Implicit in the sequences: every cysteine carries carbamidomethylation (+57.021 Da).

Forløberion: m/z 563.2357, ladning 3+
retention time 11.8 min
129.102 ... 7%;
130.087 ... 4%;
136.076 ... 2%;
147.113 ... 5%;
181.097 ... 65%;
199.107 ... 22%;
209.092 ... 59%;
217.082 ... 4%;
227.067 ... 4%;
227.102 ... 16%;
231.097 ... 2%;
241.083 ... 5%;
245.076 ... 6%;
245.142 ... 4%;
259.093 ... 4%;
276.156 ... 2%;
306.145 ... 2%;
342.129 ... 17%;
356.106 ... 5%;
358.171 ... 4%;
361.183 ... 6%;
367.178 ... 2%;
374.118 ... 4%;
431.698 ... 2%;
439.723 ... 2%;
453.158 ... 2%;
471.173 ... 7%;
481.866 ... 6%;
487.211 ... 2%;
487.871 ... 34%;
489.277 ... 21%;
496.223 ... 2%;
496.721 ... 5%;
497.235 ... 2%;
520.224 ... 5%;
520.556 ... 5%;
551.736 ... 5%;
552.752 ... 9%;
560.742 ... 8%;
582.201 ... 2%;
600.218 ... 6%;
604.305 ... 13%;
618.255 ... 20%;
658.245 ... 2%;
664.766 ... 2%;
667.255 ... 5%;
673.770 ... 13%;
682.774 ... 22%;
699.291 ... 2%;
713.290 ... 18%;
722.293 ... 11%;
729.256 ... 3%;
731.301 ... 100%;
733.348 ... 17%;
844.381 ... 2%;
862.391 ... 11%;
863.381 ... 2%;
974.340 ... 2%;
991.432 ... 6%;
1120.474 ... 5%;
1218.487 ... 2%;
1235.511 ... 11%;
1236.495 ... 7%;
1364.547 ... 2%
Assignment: EPPEDEEEEDGREK - 99%
Formula: C67H102N18O33; Precursor error: -0.2 ppm; Backbone bonds with an ion: 12 of 13
What each peak is:
mz,ion
731.301,y12++
209.092,b2-H2O+
487.871,y12+++
199.107,a2+
682.774,y11++
489.277,y4+
618.255,y10++
733.348,y6+
342.129,int. PED
227.102,b2+
604.305,y5+
673.770,y11-H2O++
1235.511,y10+
722.293,y12-H2O++
862.391,y7+
560.742,y9++
129.102,y1-H2O+
471.173,int. PEDE
991.432,y8+
600.218,int. PEDEE
245.076,int. ED
520.556,y13+++ 13C
551.736,y9-H2O++
520.224,y13+++
241.083,int. EE-H2O
1120.474,y9+
356.106,int. EDE-H2O
147.113,y1+
245.142,y4++
358.171,y6-H2O++
259.093,int. EE
374.118,int. EDE
130.087,y1-NH3+
217.082,int. ED-CO
227.067,int. ED-H2O
729.256,int. PEDEEE
487.211,y8-H2O++
844.381,y7-H2O+
431.698,y7++
367.178,y6++
1364.547,y11+
1218.487,y10-NH3+
276.156,y2+
306.145,b3-H2O+
496.223,y8++
231.097,int. EE-CO

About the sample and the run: Biological source: Homo sapiens. Sample details: strain: LoVo. Protein cleavage by trypsin. The peptide ions were fragmented by HCD.